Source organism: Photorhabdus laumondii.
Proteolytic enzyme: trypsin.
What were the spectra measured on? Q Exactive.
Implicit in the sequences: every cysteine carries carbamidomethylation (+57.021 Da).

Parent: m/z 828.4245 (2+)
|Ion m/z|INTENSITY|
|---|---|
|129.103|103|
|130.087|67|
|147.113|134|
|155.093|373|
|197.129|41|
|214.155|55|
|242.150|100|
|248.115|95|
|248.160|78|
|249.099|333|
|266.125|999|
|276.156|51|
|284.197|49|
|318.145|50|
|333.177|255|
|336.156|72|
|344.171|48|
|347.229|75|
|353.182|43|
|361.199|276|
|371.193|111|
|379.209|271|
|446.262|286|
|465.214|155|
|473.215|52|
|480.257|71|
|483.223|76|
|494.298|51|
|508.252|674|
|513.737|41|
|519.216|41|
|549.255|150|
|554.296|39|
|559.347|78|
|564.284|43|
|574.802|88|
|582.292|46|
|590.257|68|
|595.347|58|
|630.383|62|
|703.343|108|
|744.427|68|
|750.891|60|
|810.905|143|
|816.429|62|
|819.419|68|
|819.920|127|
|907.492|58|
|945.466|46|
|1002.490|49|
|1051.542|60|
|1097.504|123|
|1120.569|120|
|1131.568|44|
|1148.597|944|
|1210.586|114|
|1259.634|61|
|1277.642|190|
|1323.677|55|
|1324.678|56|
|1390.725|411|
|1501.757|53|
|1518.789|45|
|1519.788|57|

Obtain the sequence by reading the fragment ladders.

Charge 2+ and m/z 828.4245 put the neutral mass of the precursor at 1654.834 Da.

The y series is read from the C-terminus and starts from water plus a proton (19.018):
y1 147.113: +128.095 = K
y2 276.156: +129.043 = E
y3 333.177: +57.021 = G
y4 446.262: +113.085 = L/I
y5 559.347: +113.085 = L/I
y6 630.383: +71.036 = A
y7 744.427: +114.044 = N
y8 907.492: +163.065 = Y
y10 1051.542: +144.050 = a gap, perhaps G + S
y11 1148.597: +97.055 = P
y12 1277.642: +129.045 = E
y13 1390.725: +113.083 = L/I
y14 1518.789: +128.064 = Q
MH+ - last y ion: 137.05 = H

The b series is read from the N-terminus and starts from a proton (1.007):
b2 266.125: +265.118 = a gap, perhaps H + Q
b3 379.209: +113.084 = L/I
b4 508.252: +129.043 = E
b 1097.504: +589.252 = a stretch that the mass alone does not identify
b 1210.586: +113.082 = L/I
b 1323.677: +113.091 = L/I
From the end of the b ladder to the whole peptide (MH+, less water): 314.15 = a gap, perhaps Q + W

Result: HQLEP[144.050 Da]YNALLGEK, incomplete where a mass is shown. Each L may be isoleucine.

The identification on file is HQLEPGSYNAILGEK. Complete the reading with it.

GS accounts for the 144.050 gap (calc. 144.053).
Its calculated mass is 1654.831 Da, and the precursor gives 1654.834.

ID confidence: confident
Fragment annotation: 129.103 = y1-H2O | 130.087 = y1-NH3 | 147.113 = y1 | 214.155 = internal QL-CO | 242.150 = internal QL | 248.115 = b2-H2O | 249.099 = b2-NH3 | 266.125 = b2 | 276.156 = y2 | 284.197 = internal ILG | 333.177 = y3 | 353.182 = internal QLE-H2O | 361.199 = b3-H2O | 371.193 = internal QLE | 379.209 = b3 | 446.262 = y4 | 480.257 = a4 | 508.252 = b4 | 513.737 = b9++ | 519.216 = internal PGSYN | 549.255 = b10++ | 559.347 = y5 | 574.802 = y11++ | 590.257 = internal PGSYNA | 630.383 = y6 | 744.427 = y7 | 750.891 = y14-H2O++ | 819.419 = parent-H2O++ | 819.920 = parent-H2O++ M+1 | 907.492 = y8 | 1051.542 = y10 | 1097.504 = b10 | 1131.568 = y11-NH3 | 1148.597 = y11 | 1210.586 = b11 | 1259.634 = y12-H2O | 1277.642 = y12 | 1323.677 = b12 | 1324.678 = b12 M+1 | 1390.725 = y13 | 1501.757 = y14-NH3 | 1518.789 = y14 | 1519.788 = y14 M+1